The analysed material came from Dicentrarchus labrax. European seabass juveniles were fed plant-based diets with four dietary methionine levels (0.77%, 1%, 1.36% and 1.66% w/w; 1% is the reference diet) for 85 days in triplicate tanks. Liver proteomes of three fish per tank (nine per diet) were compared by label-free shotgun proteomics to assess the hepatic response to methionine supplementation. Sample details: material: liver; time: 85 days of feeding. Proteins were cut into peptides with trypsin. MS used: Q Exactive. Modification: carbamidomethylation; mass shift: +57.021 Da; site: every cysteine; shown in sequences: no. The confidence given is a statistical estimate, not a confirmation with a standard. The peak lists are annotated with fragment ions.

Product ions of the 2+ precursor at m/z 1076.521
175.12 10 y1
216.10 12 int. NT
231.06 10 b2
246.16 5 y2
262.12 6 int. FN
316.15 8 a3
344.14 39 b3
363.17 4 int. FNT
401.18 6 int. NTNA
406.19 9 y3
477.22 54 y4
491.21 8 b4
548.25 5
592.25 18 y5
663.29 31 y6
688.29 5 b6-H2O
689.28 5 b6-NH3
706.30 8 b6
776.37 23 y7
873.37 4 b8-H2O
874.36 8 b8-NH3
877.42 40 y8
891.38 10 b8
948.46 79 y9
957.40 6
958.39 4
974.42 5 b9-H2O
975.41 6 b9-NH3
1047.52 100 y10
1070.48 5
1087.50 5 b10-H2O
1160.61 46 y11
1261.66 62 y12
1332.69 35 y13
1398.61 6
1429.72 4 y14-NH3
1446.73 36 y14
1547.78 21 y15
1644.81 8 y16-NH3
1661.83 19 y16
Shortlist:
1. DDLFNTNATIVATLADACAR (prob. 99%)
Chemical formula: C90H146N26O33S; Monoisotopic mass: 2151.0266 Da; Backbone bonds with an ion: 18 of 19; Precursor neutral mass: 2151.027 Da; Residues the ladder does not order: none